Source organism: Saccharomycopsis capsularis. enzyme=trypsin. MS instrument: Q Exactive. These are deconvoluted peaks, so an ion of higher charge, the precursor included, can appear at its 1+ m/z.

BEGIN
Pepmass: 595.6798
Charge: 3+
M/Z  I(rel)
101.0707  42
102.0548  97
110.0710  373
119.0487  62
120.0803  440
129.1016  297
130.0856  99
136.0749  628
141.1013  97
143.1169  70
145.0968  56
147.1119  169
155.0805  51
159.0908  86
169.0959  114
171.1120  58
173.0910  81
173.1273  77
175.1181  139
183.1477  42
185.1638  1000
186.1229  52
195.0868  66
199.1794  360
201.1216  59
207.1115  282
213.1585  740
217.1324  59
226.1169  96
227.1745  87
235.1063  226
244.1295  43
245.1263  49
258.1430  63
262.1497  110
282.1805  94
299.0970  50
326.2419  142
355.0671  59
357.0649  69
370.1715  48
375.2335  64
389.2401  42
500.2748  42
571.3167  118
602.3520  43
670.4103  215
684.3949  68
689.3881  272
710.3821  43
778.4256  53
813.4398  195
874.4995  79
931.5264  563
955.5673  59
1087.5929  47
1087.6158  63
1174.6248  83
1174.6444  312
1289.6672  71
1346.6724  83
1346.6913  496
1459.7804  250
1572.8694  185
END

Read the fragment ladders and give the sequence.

Taking the precursor at m/z 595.6798 with its charge of 3+, we get a neutral mass of 1784.018 Da.

The y ladder begins at 19.018 (water plus a proton) and is read from the C-terminus:
y1 175.1181: +156.1003 = R
y2 262.1497: +87.0316 = S
y3 375.2335: +113.0838 = L/I
y5 602.3520: +227.1185 = a gap consistent with A + R, or L/I + N, or Q + V
y6 689.3881: +87.0361 = S
y7 874.4995: +185.1114 = K(+57.02)
y8 931.5264: +57.0269 = G
y? 1087.6158: +156.0894 = a gap consistent with R, or G + V
y? 1174.6444: +87.0286 = S
y? 1289.6672: +115.0228 = D
y? 1346.6913: +57.0241 = G
y? 1459.7804: +113.0891 = L/I
y? 1572.8694: +113.0890 = L/I
Remainder from the last y ion to MH+: 212.16 = a gap consistent with L/I + V

The b series is read from the N-terminus and starts from a proton (1.007):
b2 213.1585: +212.1512 = a gap consistent with L/I + V
b3 326.2419: +113.0834 = L/I

From these steps alone: {212.1512}LLGDS{156.0894}GK(cam)S{227.1185}LSR. L = Leu or Ile.

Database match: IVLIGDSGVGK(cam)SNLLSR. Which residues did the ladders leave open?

Gap 212.1512 -> IV (212.152)
Gap 156.0894 -> GV (156.090)
Gap 227.1185 -> NL (227.127)
Whole peptide: calculated 1784.016 Da, measured 1784.018.

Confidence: highly likely
Peaks accounted for: 185.1638 a2, 213.1585 b2, 931.5264 y8, 1346.6913 y13, 199.1794 internal LI-CO, 1174.6444 y11, 689.3881 y6, 1459.7804 y14, 1572.8694 y15, 326.2419 b3, 175.1181 y1, 262.1497 y2, 226.1169 internal SGV-H2O, 227.1745 internal LI, 874.4995 y7, 173.1273 internal LS-CO, 1289.6672 y12, 143.1169 internal IG-CO, 375.2335 y3, 1087.6158 y10, 201.1216 internal LS, 171.1120 internal IG, 778.4256 y15-NH3²⁺, 245.1263 y2-NH3, 244.1295 internal SGV, 602.3520 y5